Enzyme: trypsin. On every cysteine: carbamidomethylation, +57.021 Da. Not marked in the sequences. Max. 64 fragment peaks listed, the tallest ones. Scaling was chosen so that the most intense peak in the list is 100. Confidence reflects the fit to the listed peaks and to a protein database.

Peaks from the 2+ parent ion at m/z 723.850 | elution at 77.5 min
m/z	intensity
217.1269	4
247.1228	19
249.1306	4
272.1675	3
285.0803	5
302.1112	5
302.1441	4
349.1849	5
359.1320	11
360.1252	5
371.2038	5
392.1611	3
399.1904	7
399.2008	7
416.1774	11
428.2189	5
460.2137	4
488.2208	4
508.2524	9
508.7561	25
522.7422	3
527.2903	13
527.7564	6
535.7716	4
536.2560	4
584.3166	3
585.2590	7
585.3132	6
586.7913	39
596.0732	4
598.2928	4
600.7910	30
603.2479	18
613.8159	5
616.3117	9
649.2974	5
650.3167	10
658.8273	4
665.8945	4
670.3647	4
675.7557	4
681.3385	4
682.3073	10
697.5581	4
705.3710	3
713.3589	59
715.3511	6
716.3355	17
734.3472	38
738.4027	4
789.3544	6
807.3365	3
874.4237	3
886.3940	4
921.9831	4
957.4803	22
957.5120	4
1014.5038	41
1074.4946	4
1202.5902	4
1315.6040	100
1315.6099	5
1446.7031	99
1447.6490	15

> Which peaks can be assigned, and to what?
| m/z | ion |
|---|---|
| 734.35 | y6 |
| 527.29 | b5 |
| 584.32 | b6 +G |
| 713.36 | b7 +E |
| 957.48 | b9 +PF |
| 1014.50 | b10 +G |
| 600.79 | b11(2+) +W |
| 1315.61 | b12 +D |
| 716.34 | y6-18 |
| 649.30 | b12-18(2+) |
| 715.35 | parent-17(2+) |
| 1446.70 | parent |
| 359.13 | internal GWD |
| 399.20 | internal PGPF |

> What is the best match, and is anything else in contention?
KPGPFGEPFGWDL, very high, 99%

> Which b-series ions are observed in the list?
b5, b6, b7, b9, b10, b11 and b12.

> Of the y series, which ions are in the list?
y6.

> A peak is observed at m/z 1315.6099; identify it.
Ion: b12. m/z: 1315.6099. Corresponds to the first 12 residues (KPGPFGEPFGWD), charge 1+.